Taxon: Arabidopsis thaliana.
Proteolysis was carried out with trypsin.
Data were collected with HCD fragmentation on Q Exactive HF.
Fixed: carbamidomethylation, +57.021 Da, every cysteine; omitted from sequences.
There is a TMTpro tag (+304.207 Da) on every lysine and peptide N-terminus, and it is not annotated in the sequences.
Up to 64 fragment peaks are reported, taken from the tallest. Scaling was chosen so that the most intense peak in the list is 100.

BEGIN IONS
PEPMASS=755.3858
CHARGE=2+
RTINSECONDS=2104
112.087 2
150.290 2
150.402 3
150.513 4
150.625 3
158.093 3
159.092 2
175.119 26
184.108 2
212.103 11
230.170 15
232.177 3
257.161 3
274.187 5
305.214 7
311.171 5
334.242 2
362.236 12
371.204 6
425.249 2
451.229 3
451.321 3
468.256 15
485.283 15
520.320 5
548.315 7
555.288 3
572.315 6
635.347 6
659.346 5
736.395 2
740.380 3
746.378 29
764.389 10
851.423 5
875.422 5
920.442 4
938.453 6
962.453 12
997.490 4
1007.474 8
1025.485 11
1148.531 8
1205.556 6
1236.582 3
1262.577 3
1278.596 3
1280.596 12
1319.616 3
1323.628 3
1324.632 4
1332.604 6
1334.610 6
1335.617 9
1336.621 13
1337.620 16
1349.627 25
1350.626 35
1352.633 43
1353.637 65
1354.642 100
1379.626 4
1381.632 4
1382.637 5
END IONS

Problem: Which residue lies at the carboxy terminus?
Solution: Arginine, symbol R.

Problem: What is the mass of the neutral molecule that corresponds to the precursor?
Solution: First m/z − 1.00728, then × 2: 1508.757 Da.

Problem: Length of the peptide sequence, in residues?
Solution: 11 residues.

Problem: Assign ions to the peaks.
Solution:
* 175.12 = y1 +R
* 274.19 = y2 +V
* 485.28 = y4 +PN
* 572.32 = y5 +S
* 659.35 = y6 +S
* 746.38 = y7 +S
* 875.42 = y8 +E
* 962.45 = y9 +S
* 1148.53 = y10 +W
* 362.24 = b1 +G
* 548.32 = b2 +W
* 635.35 = b3 +S
* 764.39 = b4 +E
* 851.42 = b5 +S
* 938.45 = b6 +S
* 1025.49 = b7 +S
* 1236.58 = b9 +PN
* 158.09 = y1-17
* 257.16 = y2-17
* 371.20 = y3-17
* 468.26 = y4-17
* 555.29 = y5-17
* 920.44 = b6-18
* 1007.47 = b7-18
* 334.24 = a1
* 520.32 = a2
* 736.40 = a4
* 997.49 = a7
* 311.17 = int(PNV)
* 112.09 = immonium R-17
* 159.09 = immonium W
* 305.21 = tag ion

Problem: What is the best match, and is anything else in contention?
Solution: GWSESSSPNVR (99%)

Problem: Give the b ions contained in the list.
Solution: b1, b2, b3, b4, b5, b6, b7 and b9.

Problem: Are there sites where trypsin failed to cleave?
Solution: None were missed.

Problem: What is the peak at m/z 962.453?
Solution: The ion y9 gives the peak at m/z 962.453; it corresponds to the last 9 residues (SESSSPNVR), charge 1+.

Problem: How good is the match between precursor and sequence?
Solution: m/z (calc) = 755.3845; error = +1.7 ppm.